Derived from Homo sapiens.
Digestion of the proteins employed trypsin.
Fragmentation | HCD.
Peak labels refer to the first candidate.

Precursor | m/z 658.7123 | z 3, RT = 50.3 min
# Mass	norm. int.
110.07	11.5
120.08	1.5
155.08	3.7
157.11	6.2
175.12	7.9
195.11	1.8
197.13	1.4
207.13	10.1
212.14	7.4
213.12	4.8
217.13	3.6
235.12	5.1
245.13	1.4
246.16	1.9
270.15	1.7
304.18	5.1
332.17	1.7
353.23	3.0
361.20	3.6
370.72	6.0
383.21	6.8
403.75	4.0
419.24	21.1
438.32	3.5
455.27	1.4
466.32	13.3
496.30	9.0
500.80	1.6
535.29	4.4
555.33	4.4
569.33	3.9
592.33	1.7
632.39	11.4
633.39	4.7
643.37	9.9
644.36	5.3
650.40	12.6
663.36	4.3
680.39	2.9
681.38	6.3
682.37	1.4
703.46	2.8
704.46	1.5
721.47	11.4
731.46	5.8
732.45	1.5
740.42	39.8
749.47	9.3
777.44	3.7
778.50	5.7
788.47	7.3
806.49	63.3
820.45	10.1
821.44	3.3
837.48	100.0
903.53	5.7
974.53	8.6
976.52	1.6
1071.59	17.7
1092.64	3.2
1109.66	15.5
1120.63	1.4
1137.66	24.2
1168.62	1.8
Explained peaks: 175.12 [y1 +R] | 246.16 [y2 +A] | 383.21 [y3 +H] | 496.30 [y4 +L] | 643.37 [y5 +F] | 740.42 [y6 +P] | 370.72 [y6(2+)] | 837.48 [y7 +P] | 419.24 [y7(2+)] | 974.53 [y8 +H] | 1071.59 [y9 +P] | 353.23 [b3 +RPV] | 466.32 [b4 +L] | 650.40 [b6 +PS] | 749.47 [b7 +V] | 806.49 [b8 +G] | 403.75 [b8(2+)] | 500.80 [b10(2+) +PP] | 1137.66 [b11 +H] | 569.33 [b11(2+)] | 157.11 [y1-H2O] | 820.45 [y7-NH3] | 632.39 [b6-H2O] | 731.46 [b7-H2O] | 788.47 [b8-H2O] | 1120.63 [b11-NH3] | 438.32 [a4] | 721.47 [a7] | 778.50 [a8] | 1109.66 [a11] | 155.08 [internal GP] | 195.11 [internal PP] | 197.13 [internal PV] | 207.13 [internal PH-CO] | 217.13 [internal PF-CO] | 235.12 [internal PH] | 245.13 [internal PF] | 332.17 [internal PPH] | 455.27 [internal PPFL] | 535.29 [internal PSVGPP] | 592.33 [internal PPFLH] | 663.36 [internal PPFLHA] | 110.07 [Imm-H] | 120.08 [Imm-F]
Shortlist:
1) RPVLPSVGPPHPPFLHAR (prob. 99%)
PTMs: none | Elemental formula: C93H144N28O20 | Mass error: +2.0 ppm | Share of listed intensity explained: 87% | Bond coverage: 14 of 17 | Protein: Coiled-coil domain-containing protein 120 (CCDC120, Q96HB5) | Protein's organism: Homo sapiens | Observed mass: 1973.115 Da | Order not shown by the fragments: R1-V3, P5-S6